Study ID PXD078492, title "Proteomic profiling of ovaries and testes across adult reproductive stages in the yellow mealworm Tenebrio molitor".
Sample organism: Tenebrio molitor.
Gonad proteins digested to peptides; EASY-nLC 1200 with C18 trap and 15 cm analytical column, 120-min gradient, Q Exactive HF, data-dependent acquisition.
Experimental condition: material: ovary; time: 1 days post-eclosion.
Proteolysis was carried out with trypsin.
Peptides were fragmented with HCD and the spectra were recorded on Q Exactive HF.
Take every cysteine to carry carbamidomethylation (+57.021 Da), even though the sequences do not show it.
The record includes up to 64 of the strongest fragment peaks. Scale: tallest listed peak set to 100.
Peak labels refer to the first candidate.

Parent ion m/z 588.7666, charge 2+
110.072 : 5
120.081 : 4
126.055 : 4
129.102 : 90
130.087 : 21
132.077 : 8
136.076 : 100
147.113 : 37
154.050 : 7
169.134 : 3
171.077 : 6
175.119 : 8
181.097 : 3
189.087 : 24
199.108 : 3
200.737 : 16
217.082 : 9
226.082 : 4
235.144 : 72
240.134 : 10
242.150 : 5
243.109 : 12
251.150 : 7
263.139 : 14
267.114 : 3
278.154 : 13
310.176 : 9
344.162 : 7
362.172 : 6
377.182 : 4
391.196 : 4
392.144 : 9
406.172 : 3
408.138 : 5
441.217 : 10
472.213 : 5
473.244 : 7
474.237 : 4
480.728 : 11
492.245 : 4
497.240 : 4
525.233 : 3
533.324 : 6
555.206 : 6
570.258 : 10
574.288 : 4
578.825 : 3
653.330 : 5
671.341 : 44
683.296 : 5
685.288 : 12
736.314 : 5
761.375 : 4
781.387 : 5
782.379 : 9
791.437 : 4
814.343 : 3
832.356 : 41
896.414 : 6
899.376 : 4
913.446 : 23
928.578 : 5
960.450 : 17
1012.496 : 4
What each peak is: 147.113 [y1] | 278.154 [y2] | 441.217 [y3] | 570.258 [y4] | 685.288 [y5] | 832.356 [y6] | 960.450 [y7] | 480.728 [y7 2+] | 217.082 [b2] | 492.245 [b4] | 736.314 [b6] | 899.376 [b7] | 129.102 [y1-H2O] | 130.087 [y1-NH3] | 814.343 [y6-H2O] | 472.213 [y7-NH3 2+] | 474.237 [b4-H2O] | 189.087 [a2] | 391.196 [int(KFD)] | 392.144 [int(FDE)] | 408.138 [int(DEY)] | 555.206 [int(FDEY)] | 120.081 [imm(F)] | 136.076 [imm(Y)]
ID: SEKFDEYMK (prob. 0.99)
PTMs: none; Calculated mass: 1175.5169 Da; Cleavages seen: 7 of 8; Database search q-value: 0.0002; From protein: Fatty acid-binding protein, muscle (GEV33_010106, A0A8J6HDJ3); Neutral mass: 1175.519 Da
Likely also present: YVNQPTYYK/2 at m/z 588.29, with 263.139 [b2] | 310.176 [y2] | 377.182 [b3] | 574.288 [y4] | 671.341 [y5] | 913.446 [y7]